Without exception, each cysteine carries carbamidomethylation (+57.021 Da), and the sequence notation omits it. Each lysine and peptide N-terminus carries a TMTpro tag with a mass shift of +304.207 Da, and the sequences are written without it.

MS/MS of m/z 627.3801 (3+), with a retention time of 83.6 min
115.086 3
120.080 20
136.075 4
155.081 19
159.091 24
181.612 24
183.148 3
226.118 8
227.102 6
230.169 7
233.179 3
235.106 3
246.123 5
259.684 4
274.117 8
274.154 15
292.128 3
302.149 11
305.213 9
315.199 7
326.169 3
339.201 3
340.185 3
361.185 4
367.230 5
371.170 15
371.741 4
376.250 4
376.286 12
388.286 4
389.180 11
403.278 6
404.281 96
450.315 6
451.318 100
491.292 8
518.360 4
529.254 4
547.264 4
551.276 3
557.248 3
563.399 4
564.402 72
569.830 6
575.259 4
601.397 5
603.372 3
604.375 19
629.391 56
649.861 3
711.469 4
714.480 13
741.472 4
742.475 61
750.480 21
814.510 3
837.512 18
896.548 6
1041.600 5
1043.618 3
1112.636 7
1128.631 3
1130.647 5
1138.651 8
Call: VPQLPGFSWIK [0.99]
Modifications: only the fixed ones
Molecular formula: C79[13C]14H144N16[15N]4O20
Theoretical neutral mass: 1879.1217 Da
Mass error: -1.7 ppm
Explained intensity: 76%
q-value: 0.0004
Source protein: Arginase-2, mitochondrial (ARG2, P78540)
Residues: 175-185
Taxon: Homo sapiens
Marked peaks: 120.080 (F immonium), 155.081 (int PG), 159.091 (W immonium), 226.118 (int PQ), 235.106 (int FS), 246.123 (int SW-CO), 274.117 (int SW), 292.128 (int GFS), 302.149 (int PGF), 305.213 (cleaved tag), 339.201 (int PQL), 367.230 (y3-NH3 2+), 376.286 (a1), 389.180 (int PGFS), 404.281 (b1), 451.318 (y1), 564.402 (y2), 569.830 (y7 2+), 575.259 (int PGFSW), 601.397 (a3), 629.391 (b3), 714.480 (a4), 742.475 (b4), 750.480 (y3), 837.512 (y4), 896.548 (b6), 1041.600 (y6), 1043.618 (b7), 1112.636 (b8-H2O), 1130.647 (b8), 1138.651 (y7)

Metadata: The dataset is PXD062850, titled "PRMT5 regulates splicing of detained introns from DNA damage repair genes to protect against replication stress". The origin of the sample is Homo sapiens. Experimental condition: material: Merkel cell carcinoma cells. For digestion, trypsin was used. Spectra were acquired by HCD fragmentation; the instrument was Orbitrap Eclipse.